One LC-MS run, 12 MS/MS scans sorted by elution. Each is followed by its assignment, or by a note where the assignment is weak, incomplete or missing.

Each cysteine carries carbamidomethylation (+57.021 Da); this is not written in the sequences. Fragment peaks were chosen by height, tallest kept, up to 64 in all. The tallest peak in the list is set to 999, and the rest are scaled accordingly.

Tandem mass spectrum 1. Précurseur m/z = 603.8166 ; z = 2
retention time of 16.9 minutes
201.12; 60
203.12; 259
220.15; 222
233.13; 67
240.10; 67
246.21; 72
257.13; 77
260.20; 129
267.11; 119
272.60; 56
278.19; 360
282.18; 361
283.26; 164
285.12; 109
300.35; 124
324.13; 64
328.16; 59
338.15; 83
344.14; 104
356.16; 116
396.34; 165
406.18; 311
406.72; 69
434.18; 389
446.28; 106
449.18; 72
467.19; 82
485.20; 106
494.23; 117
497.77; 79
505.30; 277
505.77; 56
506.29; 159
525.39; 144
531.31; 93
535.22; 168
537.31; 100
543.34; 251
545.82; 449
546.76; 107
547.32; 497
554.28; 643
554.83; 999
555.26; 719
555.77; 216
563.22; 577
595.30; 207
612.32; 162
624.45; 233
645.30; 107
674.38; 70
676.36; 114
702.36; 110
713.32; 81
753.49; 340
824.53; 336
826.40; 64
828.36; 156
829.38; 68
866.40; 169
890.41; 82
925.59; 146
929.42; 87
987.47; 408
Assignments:
283.26  y2
285.12  b4-H3PO4
356.16  b5-H3PO4
396.34  y3
485.20  b6-H3PO4
525.39  y4
554.83  prec-H3PO4++
595.30  prec-NH3++
624.45  y5
713.32  b8-H3PO4
753.49  y6
824.53  y7
826.40  b9-H3PO4
925.59  y8
Assignment: GS(ph)GTAEVELK(+4)K(+4) - 80%; alternatively GSGT(ph)AEVELK(+4)K(+4) - 20%
Too few site-determining ions to place the modification firmly.

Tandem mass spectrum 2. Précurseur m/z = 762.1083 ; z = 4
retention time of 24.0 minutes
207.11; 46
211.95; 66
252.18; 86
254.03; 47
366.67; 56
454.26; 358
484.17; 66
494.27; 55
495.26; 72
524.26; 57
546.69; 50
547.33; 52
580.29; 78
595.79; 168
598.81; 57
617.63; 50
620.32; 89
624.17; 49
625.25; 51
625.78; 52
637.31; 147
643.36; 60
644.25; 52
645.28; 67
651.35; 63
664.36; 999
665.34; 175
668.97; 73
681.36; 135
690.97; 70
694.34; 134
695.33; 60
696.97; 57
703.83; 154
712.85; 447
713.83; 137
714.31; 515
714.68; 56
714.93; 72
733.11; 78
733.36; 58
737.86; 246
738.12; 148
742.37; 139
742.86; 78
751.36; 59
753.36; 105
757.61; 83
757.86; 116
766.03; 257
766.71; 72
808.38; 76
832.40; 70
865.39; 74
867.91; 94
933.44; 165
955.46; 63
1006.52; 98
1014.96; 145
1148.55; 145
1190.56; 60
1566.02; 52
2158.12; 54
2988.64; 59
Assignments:
366.67  b6-H2O++
454.26  b4-H3PO4
580.29  y8
637.31  y9
694.34  y10
714.68  y26+++
751.36  y11
757.61  prec-H2O++++
757.86  prec-NH3++++
766.03  y28+++
808.38  y12
865.39  y13
867.91  y23++
933.44  b16++
1014.96  y25++
1148.55  y28++
1190.56  y29-NH3++
Assignment: R(+6)AHT(ph)PTPGIYMGR(+6)PTHSGGGGGGGGGGGGGGGGR(+6) - 80%; alternatively R(+6)AHTPT(ph)PGIYMGR(+6)PTHSGGGGGGGGGGGGGGGGR(+6) - 10%
Too few site-determining ions to place the modification firmly.

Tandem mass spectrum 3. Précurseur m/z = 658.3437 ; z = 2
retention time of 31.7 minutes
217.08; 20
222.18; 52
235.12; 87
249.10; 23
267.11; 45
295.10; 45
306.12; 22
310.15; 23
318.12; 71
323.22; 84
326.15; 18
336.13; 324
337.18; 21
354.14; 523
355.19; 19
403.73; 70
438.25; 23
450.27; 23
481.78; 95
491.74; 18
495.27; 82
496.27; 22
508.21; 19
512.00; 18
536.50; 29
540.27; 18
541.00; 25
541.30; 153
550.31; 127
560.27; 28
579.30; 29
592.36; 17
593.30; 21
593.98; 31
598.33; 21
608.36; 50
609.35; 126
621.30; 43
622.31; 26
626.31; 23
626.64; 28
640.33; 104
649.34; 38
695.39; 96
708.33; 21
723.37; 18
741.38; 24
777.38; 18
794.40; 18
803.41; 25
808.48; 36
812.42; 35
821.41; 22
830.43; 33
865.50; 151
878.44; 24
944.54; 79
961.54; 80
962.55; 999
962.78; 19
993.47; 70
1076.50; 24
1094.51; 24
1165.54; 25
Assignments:
217.08  b2
222.18  y2
235.12  internal-HP
249.10  internal-EH-H2O
267.11  internal-EH
323.22  y3
326.15  a3
336.13  b3-H2O
354.14  b3
438.25  y4
481.78  y10++
495.27  y5
508.21  b5
541.30  y11-H2O++
550.31  y11++
593.30  a6
608.36  y6
621.30  b6
649.34  prec-H2O++
695.39  y7
708.33  b7
803.41  b8-H2O
808.48  y8
821.41  b8
865.50  y9
878.44  b9
944.54  y10-H2O
962.55  y10
993.47  b10
1076.50  b11-H2O
1094.51  b11
1165.54  b12
Assignment: SEHPGLSIGDTAK(+4) - 99%
Theoretical neutral mass: 1314.6718 Da
Bond coverage: 11 of 12

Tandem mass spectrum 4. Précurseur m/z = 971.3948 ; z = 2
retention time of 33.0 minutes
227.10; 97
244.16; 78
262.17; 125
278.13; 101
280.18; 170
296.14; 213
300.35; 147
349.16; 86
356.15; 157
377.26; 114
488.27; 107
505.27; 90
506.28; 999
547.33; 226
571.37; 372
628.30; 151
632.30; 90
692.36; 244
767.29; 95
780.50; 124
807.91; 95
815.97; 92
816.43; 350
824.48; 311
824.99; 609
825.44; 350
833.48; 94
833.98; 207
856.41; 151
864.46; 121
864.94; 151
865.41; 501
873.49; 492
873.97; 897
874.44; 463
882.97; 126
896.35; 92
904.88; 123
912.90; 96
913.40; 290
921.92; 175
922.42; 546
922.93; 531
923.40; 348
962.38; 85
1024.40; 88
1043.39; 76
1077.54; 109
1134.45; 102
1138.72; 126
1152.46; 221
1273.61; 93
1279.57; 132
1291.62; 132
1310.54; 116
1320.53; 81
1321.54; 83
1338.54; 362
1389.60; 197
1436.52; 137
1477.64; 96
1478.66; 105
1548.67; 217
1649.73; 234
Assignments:
262.17  y2-H2O
278.13  b3-H2O
280.18  y2
296.14  b3
349.16  b4-H2O
356.15  internal-PEE
488.27  y4-H2O
506.28  y4
692.36  y5
767.29  b13++
922.42  prec-H3PO4++
1024.40  b10-H3PO4
1152.46  b11-H3PO4
1338.54  b12-H3PO4
1436.52  b12
1477.64  y12-H3PO4
1548.67  y13-H3PO4
1649.73  y14-H3PO4
Assignment: GHTAS(ph)ESDEQQWPEEK(+4) - 85%; alternatively GHTASES(ph)DEQQWPEEK(+4) - 15%
Too few site-determining ions to place the modification firmly.
Theoretical neutral mass: 1940.7727 Da
Bond coverage: 5 of 15

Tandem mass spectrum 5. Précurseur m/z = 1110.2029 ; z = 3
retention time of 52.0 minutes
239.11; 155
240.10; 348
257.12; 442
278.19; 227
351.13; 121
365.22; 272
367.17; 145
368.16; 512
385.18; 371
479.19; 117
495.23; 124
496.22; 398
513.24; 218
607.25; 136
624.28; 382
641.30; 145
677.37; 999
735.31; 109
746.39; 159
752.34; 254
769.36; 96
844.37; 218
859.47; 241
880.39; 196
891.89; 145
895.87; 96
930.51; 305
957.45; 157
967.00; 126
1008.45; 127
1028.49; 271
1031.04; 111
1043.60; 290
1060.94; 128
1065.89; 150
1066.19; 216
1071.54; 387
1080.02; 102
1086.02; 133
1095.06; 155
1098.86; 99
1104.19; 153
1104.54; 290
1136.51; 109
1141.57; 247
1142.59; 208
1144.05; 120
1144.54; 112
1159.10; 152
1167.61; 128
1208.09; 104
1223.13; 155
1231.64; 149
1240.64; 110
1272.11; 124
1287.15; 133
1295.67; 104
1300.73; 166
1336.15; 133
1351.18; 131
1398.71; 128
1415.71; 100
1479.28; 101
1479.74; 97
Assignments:
239.11  b2-H2O
240.10  b2-NH3
257.12  b2
278.19  y2
365.22  y3
367.17  b3-H2O
368.16  b3-NH3
385.18  b3
495.23  b4-H2O
496.22  b4-NH3
513.24  b4
624.28  b5-NH3
641.30  b5
677.37  y6
746.39  y7-H3PO4
752.34  b6-NH3
769.36  b6
844.37  y7
859.47  y8-H3PO4
880.39  b7-NH3
930.51  y9-H3PO4
957.45  y8
1008.45  b8-NH3
1028.49  y9
1043.60  y10-H3PO4
1080.02  y19-NH3++
1104.54  prec-NH3+++
1136.51  b9-NH3
1141.57  y10
1144.05  y20-NH3++
1167.61  y21-H3PO4++
1208.09  y21-NH3++
1231.64  y22-H3PO4++
1240.64  y11
1272.11  y22-NH3++
1295.67  y23-H3PO4++
1300.73  y13-H3PO4
1336.15  y23-NH3++
1398.71  y13
Assignment: QQQQQQQQQQQQQQHSAVLALS(ph)PSQSPR(+6) - 99%
Theoretical neutral mass: 3327.5801 Da
Bond coverage: 14 of 27

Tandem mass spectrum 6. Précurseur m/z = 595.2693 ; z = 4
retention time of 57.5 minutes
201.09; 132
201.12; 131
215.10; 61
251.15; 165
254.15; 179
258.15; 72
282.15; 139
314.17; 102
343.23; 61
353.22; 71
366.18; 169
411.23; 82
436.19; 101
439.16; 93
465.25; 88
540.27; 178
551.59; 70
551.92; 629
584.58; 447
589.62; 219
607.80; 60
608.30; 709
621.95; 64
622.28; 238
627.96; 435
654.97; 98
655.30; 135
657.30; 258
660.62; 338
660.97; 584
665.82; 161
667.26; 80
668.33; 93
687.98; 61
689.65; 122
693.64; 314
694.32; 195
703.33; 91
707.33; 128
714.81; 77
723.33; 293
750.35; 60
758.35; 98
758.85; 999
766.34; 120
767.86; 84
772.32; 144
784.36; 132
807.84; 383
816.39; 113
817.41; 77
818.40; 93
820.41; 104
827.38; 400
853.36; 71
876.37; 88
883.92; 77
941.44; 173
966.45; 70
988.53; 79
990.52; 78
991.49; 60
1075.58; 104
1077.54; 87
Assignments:
201.09  b2
215.10  internal-VD
251.15  internal-LH
282.15  b3-H2O
314.17  internal-VVD
366.18  internal-DLH
411.23  y3
439.16  internal-HADD
465.25  internal-VDLH
540.27  y4
584.58  y14+++
608.30  y10-H3PO4++
622.28  y15+++
655.30  y5
657.30  y10++
660.62  y16+++
665.82  y11-H3PO4++
693.64  y17+++
714.81  y11++
723.33  y12-H3PO4++
750.35  y19+++
758.85  y13-H3PO4++
766.34  y6-H2O
772.32  y12++
807.84  y13++
817.41  b8-H2O
827.38  y14-H3PO4++
853.36  y7-H3PO4
876.37  y14++
883.92  y15-H3PO4++
941.44  y16-H3PO4++
966.45  y8-H3PO4
Assignment: EAVVDLHADDSR(+6)IS(ph)EDETER(+6) - 75%; alternatively EAVVDLHADDS(ph)R(+6)ISEDETER(+6) - 25%
Too few site-determining ions to place the modification firmly.

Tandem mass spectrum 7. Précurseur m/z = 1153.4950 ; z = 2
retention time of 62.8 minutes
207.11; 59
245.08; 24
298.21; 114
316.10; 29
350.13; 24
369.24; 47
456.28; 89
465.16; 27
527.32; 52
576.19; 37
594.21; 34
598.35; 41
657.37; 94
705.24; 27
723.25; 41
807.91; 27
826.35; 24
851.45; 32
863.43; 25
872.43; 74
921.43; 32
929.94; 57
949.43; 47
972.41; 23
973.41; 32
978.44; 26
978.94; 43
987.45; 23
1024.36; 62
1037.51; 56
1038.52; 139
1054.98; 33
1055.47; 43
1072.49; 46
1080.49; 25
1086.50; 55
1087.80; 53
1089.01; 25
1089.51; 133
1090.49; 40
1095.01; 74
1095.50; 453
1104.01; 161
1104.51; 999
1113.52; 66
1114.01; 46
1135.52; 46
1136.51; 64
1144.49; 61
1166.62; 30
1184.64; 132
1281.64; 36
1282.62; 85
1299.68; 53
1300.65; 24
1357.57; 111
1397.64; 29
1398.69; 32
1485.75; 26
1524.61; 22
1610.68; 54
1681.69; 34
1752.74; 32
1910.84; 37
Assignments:
207.11  a2
245.08  internal-DE
298.21  y2
350.13  b3
369.24  y3
456.28  y4
465.16  b4
527.32  y5
576.19  b5-H2O
594.21  b5
598.35  y6
705.24  b6-H2O
723.25  b6
807.91  y16-H3PO4++
851.45  y9-H3PO4
872.43  y17-H3PO4++
921.43  y17++
929.94  y18-H3PO4++
949.43  y9
978.94  y18++
987.45  y19-H3PO4++
1024.36  b9
1104.51  prec-H3PO4++
1144.49  prec-H2O++
1184.64  y12-H3PO4
1282.62  y12
1299.68  y13-H3PO4
1357.57  b12
1397.64  y13
1485.75  y15-H3PO4
1524.61  b14-NH3
1610.68  b15-H3PO4
1681.69  b16-H3PO4
1752.74  b17-H3PO4
1910.84  b19-H3PO4
Assignment: SFDDEESVDGNR(+6)PSS(ph)AASAFK(+4) - 65%; alternatively SFDDEESVDGNR(+6)PS(ph)SAASAFK(+4) - 30%
Too few site-determining ions to place the modification firmly.

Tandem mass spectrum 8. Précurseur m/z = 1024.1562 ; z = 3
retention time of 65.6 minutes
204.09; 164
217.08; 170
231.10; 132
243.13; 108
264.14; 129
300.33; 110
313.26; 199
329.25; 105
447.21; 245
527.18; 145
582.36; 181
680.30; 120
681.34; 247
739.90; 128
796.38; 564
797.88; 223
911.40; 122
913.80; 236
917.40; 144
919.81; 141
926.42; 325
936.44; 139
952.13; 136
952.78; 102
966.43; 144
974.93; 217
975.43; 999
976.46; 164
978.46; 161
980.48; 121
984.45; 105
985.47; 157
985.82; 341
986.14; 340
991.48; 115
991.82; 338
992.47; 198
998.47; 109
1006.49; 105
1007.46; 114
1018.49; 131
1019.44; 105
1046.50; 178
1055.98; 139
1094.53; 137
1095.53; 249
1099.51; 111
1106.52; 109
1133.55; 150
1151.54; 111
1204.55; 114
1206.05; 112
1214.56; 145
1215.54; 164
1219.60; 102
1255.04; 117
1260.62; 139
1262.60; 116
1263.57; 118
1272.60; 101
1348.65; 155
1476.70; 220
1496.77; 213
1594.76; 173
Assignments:
217.08  b2
313.26  y2
329.25  internal-PVK(+4)
582.36  y5
797.88  y14++
926.42  y16++
952.13  y25+++
991.48  prec-H3PO4+++
1018.49  prec-NH3+++
1106.52  b10
1151.54  y10
1214.56  y22-H3PO4++
1219.60  b11
1255.04  y22-NH3++
1263.57  y22++
1348.65  b12
1476.70  b13
1496.77  y14-H3PO4
1594.76  y14
Assignment: SEPVK(+4)EESSELEQPFAQDTS(ph)SVGPDR(+6)K(+4) - 40%; alternatively SEPVK(+4)EESSELEQPFAQDTSS(ph)VGPDR(+6)K(+4) - 30%; alternatively SEPVK(+4)EESSELEQPFAQDT(ph)SSVGPDR(+6)K(+4) - 15%
Too few site-determining ions to place the modification firmly.

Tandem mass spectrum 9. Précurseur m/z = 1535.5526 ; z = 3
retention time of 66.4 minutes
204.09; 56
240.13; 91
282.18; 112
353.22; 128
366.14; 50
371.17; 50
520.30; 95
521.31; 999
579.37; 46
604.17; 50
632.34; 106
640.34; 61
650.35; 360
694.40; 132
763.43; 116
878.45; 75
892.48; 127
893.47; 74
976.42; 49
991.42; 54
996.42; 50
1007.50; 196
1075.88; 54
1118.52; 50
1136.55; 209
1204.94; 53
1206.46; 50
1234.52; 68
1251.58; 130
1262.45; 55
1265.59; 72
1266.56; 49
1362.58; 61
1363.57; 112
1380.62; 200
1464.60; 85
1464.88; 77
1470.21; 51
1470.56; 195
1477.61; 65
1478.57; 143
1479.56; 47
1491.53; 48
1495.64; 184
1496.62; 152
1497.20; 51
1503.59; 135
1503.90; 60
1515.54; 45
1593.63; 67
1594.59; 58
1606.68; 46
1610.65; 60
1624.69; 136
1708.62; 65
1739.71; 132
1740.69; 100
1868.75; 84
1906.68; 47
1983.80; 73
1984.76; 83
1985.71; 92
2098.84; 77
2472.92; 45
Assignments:
240.13  internal-PAA
282.18  y2
353.22  y3
371.17  internal-PAAM
521.31  y5
579.37  b5
632.34  y6-H2O
650.35  y6
694.40  b6
763.43  y7
878.45  b8-H3PO4
892.48  y8
976.42  b8
1007.50  y9
1075.88  b18-H3PO4++
1136.55  y10
1204.94  b20-H3PO4++
1234.52  b10
1251.58  y11
1262.45  b21-H3PO4++
1265.59  b11-H3PO4
1363.57  b11
1380.62  y12
1478.57  b12
1495.64  y13
1593.63  b13
1606.68  y14-H2O
1610.65  b14-H3PO4
1624.69  y14
1708.62  b14
1739.71  y15
1868.75  y16
1906.68  b16-H3PO4
1983.80  y17
2098.84  y18
Assignment: NAK(+4)K(+4)EDS(ph)DEEEDDDS(ph)EEDEEDDEDEDEDEDEIEPAAMK(+4) - 99%
Theoretical neutral mass: 4603.6187 Da
Bond coverage: 24 of 37

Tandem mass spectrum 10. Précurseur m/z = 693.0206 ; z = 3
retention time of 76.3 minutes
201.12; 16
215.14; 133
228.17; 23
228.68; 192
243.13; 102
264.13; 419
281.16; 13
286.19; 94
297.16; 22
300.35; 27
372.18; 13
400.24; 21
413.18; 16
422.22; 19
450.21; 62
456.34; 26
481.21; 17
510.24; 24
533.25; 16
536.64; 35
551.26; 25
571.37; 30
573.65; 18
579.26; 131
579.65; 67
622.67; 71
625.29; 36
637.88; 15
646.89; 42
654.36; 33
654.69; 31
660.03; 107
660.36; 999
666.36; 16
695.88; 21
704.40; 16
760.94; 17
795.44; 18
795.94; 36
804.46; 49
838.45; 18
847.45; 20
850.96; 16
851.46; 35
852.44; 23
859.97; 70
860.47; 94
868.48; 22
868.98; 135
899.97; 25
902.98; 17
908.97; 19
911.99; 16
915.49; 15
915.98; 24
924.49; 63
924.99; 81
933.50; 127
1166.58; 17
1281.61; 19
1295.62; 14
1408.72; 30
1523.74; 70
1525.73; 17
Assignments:
201.12  internal-SI
215.14  a2
228.68  y3++
243.13  b2
286.19  y4++
372.18  b3
400.24  y6++
456.34  y3
571.37  y4
646.89  y10-H3PO4++
660.36  prec-H3PO4+++
704.40  y11-H3PO4++
760.94  y12-H3PO4++
804.46  y13-H3PO4++
868.98  y14-H3PO4++
899.97  b15-H3PO4++
933.50  y15-H3PO4++
1408.72  b12-H3PO4
1523.74  b13-H3PO4
Assignment: IEESIDR(+6)VYS(ph)LDDIR(+6)R(+6) - 99%
Theoretical neutral mass: 2076.0387 Da
Bond coverage: 5 of 15

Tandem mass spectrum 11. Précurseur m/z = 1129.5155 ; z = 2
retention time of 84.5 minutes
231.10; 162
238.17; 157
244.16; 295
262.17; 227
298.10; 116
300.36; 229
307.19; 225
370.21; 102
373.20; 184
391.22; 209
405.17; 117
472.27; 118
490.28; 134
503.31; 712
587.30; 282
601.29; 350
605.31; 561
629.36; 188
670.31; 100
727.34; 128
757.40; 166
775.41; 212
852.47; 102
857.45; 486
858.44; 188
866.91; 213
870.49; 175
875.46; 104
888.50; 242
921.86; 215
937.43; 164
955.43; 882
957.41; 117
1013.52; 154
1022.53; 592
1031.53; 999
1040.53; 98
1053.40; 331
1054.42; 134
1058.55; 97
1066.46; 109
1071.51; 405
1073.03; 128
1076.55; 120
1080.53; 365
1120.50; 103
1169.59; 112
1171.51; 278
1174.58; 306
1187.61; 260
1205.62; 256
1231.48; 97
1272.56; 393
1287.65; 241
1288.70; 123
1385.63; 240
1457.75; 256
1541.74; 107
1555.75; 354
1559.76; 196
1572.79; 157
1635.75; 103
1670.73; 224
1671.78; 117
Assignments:
238.17  y2
244.16  b2-H2O
262.17  b2
307.19  y3-H3PO4
373.20  b3-H2O
391.22  b3
405.17  y3
472.27  b4-H2O
490.28  b4
503.31  y5-H3PO4
587.30  b5-H2O
601.29  y5
605.31  b5
670.31  y6-H3PO4
727.34  y7-H3PO4
757.40  b7-H2O
775.41  b7
870.49  b8-H2O
888.50  b8
955.43  y9-H3PO4
1053.40  y9
1080.53  prec-H3PO4++
1120.50  prec-H2O++
1171.51  y11-H3PO4
1187.61  b11-H2O
1205.62  b11
1272.56  y12-H3PO4
1385.63  y13-H3PO4
1555.75  y15-H3PO4
1559.76  b15-H3PO4
Assignment: EK(+4)EVDGLLTSEPMGS(ph)PVS(ph)SK(+4) - 95%; alternatively EK(+4)EVDGLLTSEPMGS(ph)PVSS(ph)K(+4) - 5%
Too few site-determining ions to place the modification firmly.
Theoretical neutral mass: 2257.0078 Da
Bond coverage: 10 of 19

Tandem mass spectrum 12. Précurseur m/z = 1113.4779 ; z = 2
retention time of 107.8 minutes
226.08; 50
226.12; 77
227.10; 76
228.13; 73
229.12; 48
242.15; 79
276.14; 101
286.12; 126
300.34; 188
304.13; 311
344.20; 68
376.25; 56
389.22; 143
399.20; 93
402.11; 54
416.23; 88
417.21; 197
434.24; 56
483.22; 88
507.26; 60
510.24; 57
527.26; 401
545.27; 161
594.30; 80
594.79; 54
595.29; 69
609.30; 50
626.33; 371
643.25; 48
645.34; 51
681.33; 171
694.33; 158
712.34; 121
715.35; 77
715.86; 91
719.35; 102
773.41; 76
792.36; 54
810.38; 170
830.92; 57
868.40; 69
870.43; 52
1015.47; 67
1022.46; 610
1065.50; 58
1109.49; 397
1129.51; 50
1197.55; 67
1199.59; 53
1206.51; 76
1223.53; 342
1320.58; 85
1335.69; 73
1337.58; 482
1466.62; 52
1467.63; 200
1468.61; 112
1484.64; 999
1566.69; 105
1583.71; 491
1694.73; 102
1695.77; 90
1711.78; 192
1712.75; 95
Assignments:
228.13  internal-QV
242.15  internal-LQ
304.13  b3-H3PO4
344.20  y2
389.22  internal-FLQ
402.11  b3
417.21  b4-H3PO4
507.26  y3
545.27  b5-H3PO4
594.30  y4
643.25  b5
681.33  y5
792.36  y13++
810.38  y6
1022.46  y8
1109.49  y9
1206.51  y10-NH3
1223.53  y10
1337.58  y11
1466.62  y12-H2O
1467.63  y12-NH3
1484.64  y12
1566.69  y13-NH3
1583.71  y13
1694.73  y14-NH3
1711.78  y14
Assignment: SS(ph)FLQVFNNSPDESSYYR(+6) - 70%; alternatively S(ph)SFLQVFNNSPDESSYYR(+6) - 30%
Too few site-determining ions to place the modification firmly.

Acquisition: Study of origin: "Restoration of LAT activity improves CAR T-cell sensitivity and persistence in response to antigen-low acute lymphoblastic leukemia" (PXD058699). Material from Homo sapiens was analysed. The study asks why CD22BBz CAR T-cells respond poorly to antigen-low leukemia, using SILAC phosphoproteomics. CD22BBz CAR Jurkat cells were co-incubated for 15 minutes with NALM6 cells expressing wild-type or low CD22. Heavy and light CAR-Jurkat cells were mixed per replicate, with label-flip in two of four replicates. Experimental condition: strain: Jurkat (CD22BBz CAR clone) co-incubated with NALM6; material: cells; time: 15 min co-incubation; extract: phosphopeptides (TiO2 and Fe-NTA enrichment); fraction: high pH fraction 6. Protein digestion was performed with trypsin. Fragmentation by HCD; spectra measured on Q Exactive HF-X.